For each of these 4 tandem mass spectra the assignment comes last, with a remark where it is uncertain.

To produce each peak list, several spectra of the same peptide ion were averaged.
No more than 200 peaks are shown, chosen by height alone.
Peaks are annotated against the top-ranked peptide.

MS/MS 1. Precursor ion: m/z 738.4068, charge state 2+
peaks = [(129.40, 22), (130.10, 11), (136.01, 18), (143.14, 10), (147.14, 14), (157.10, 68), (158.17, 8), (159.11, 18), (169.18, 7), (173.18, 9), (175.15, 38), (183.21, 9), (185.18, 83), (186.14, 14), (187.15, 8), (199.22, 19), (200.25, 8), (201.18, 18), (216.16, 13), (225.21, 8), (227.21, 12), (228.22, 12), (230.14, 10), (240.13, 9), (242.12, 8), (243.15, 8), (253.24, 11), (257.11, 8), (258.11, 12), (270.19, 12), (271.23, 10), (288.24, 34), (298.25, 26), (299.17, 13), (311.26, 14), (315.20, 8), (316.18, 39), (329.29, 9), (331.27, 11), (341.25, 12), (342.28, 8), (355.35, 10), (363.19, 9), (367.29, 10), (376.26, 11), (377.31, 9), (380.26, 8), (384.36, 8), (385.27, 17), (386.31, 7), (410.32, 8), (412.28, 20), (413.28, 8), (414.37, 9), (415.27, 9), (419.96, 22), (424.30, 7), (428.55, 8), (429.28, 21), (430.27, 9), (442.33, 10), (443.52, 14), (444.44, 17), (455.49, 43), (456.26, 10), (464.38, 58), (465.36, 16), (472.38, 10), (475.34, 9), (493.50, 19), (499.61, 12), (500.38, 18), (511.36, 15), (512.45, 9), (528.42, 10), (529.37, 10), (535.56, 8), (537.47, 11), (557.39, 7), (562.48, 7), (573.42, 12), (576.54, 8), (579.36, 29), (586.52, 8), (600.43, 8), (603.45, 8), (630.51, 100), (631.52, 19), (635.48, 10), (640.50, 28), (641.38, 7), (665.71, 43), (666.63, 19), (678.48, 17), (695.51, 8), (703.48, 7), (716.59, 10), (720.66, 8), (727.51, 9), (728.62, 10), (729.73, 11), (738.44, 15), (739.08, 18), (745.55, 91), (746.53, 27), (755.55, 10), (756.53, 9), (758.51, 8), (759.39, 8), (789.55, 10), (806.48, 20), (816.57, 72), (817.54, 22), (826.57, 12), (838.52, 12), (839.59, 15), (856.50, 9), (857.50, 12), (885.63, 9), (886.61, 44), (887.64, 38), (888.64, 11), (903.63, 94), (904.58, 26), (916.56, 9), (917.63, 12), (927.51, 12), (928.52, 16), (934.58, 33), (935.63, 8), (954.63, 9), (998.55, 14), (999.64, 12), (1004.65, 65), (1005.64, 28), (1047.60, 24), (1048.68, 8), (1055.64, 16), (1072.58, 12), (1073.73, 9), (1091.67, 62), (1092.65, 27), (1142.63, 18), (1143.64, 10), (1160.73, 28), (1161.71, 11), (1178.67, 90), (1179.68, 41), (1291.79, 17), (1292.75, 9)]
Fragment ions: a2 or y1-H2O 157.10, y1 175.15, b2 185.18, y2 288.24, b3 298.25, b4-H2O 367.29, y3-NH3 384.36, b4 385.27, a5 444.44, b5 or y4 472.38, b6 or y5 573.42, y6 630.51, y6 M+1 631.52, y7-H2O 727.51, parent-H2O(2+) 729.73, y7 745.55, y7 M+1 746.53, y8 816.57, y8 M+1 817.54, y9-H2O or b10-H2O 885.63, y9-NH3 or b10-NH3 886.61, y9 903.63, y9 M+1 904.58, y10 1004.65, y10 M+1 1005.64, y11 1091.67, y11 M+1 1092.65, y12-H2O or a13 1160.73, y12 1178.67, y12 M+1 1179.68, y13 1291.79, y13 M+1 1292.75
Top candidate: ALLSSTSAN[+0.9840]GTAILR
P(correct): 99%
Explained intensity: 44%
Backbone bonds with an ion: 10 of 14

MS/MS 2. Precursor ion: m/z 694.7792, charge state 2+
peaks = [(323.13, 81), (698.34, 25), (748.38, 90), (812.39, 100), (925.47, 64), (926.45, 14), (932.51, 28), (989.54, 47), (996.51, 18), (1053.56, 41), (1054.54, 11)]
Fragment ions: y6 698.34, y7 812.39, y8 925.47, y8 M+1 926.45, y9 996.51, y10 1053.56, y10 M+1 1054.54
Top candidate: AS[+79.9663]PGAINDSSSM[+15.9949]R
P(correct): 90%
Explained intensity: 53%
Backbone bonds with an ion: 5 of 12

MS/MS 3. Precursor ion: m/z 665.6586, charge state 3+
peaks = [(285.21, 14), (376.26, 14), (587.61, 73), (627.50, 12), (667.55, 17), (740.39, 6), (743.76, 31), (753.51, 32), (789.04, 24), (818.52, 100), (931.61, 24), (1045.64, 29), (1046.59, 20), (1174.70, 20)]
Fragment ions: y2-H2O 285.21, b7(2+) 376.26, y11(2+) 587.61, y7 818.52, y8 931.61, y9 1045.64, y9 M+1 1046.59
Top candidate: C[+57.0215]FLAGDSAGANIAHHVAQR
P(correct): 60%

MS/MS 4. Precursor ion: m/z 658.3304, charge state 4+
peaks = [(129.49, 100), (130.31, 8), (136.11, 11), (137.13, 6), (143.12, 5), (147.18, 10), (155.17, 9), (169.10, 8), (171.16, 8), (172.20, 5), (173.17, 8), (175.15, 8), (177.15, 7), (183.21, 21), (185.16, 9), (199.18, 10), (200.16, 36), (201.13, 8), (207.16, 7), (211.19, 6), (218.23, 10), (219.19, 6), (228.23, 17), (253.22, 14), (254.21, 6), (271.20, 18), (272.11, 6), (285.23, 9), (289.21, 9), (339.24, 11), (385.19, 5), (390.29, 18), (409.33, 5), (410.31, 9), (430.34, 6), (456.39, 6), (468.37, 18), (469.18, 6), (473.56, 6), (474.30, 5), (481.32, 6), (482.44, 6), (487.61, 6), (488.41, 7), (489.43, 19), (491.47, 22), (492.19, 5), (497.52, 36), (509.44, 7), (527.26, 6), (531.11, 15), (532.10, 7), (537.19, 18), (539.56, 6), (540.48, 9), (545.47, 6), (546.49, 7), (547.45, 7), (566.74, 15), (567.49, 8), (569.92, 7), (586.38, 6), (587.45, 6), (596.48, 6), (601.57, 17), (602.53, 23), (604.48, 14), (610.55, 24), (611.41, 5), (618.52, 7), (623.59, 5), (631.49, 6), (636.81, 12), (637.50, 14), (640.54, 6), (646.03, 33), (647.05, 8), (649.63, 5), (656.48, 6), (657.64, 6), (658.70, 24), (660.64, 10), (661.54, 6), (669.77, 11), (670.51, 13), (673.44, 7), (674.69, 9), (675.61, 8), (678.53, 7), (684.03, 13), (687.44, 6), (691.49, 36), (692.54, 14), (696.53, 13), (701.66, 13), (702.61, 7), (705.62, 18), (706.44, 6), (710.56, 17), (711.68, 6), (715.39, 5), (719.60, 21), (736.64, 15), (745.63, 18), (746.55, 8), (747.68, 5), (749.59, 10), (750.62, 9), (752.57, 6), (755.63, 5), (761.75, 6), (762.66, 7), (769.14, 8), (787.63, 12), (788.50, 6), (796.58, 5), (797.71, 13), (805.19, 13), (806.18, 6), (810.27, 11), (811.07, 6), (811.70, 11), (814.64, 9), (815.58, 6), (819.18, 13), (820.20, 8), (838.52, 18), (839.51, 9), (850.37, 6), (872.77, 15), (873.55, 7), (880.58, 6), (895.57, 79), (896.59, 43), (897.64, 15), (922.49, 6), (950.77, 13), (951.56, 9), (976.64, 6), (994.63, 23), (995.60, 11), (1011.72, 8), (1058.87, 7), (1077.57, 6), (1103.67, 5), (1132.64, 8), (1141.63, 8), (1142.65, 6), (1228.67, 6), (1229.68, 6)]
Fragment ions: y1 147.18, b2-NH3 183.21, b2 200.16, y2 218.23, b3-H2O 253.22, b3 or y3-H2O 271.20, y3 289.21, y4 390.29, b5 481.32, y5 489.43, b14(3+) 497.52, y6-H2O 586.38, y6 604.48, y7-H2O 673.44, y7 691.49, y7 M+1 692.54, b14-H2O(2+) 736.64, b14(2+) 745.63, b15(2+) 819.18, y8 838.52, y8 M+1 839.51, y9 895.57, y9 M+1 896.59, y10 994.63, y10 M+1 995.60, y19(2+) 1011.72, y11 1141.63, y11 M+1 1142.65, y12 1228.67
Top candidate: AKAPIQAHFGEHDSFVGFSDVTAAK
P(correct): 99%
Explained intensity: 31%
Backbone bonds with an ion: 15 of 24

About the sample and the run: The sample was prepared from Zea mays. Ions fragmented via HCD. Fragment masses are of low resolution, good to about 0.5 m/z.